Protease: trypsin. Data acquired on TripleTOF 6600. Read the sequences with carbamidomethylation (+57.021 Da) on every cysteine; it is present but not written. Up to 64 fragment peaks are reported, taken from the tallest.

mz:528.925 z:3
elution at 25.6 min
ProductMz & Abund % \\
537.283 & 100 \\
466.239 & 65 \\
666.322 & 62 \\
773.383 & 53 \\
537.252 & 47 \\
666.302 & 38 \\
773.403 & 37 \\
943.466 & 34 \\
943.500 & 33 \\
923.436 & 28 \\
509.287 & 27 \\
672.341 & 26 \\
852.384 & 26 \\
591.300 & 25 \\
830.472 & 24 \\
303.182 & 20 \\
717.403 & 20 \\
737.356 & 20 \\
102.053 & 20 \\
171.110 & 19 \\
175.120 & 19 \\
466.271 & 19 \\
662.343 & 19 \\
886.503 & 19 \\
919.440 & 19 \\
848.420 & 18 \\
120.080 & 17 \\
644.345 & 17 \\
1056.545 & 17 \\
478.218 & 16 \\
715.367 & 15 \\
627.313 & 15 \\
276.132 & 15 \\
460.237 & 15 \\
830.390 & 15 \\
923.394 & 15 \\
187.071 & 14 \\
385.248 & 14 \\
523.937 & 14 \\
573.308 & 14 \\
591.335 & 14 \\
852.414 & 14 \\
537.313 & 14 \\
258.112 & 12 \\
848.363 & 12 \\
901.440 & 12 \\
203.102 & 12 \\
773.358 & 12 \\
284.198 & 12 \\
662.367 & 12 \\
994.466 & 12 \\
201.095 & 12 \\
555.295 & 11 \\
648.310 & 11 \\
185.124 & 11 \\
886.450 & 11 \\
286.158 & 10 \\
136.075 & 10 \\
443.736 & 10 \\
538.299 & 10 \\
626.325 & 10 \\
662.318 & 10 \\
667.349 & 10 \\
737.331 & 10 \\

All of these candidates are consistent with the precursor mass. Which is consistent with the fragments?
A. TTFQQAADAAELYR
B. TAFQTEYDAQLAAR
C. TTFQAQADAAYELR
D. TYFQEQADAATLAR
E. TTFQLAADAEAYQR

The peptide is TTFQLAADAEAYQR (E). The b and y ions that match come to 2 for A, 1 for B, 2 for C, 2 for D and 13 for E.

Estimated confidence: confident
Fragment matches: 120.08 (imm F) | 136.08 (imm Y) | 175.12 (y1) | 187.07 (int. AD) | 203.10 (b2) | 303.18 (y2) | 466.24 (y3) | 537.28 (y4) | 573.31 (b5-18) | 644.35 (b6-18) | 648.31 (y5-18) | 662.34 (b6) | 666.32 (y5) | 715.37 (b7-18) | 737.36 (y6) | 830.39 (b8-18) | 848.42 (b8) | 852.38 (y7) | 901.44 (b9-18) | 919.44 (b9) | 923.44 (y8) | 994.47 (y9)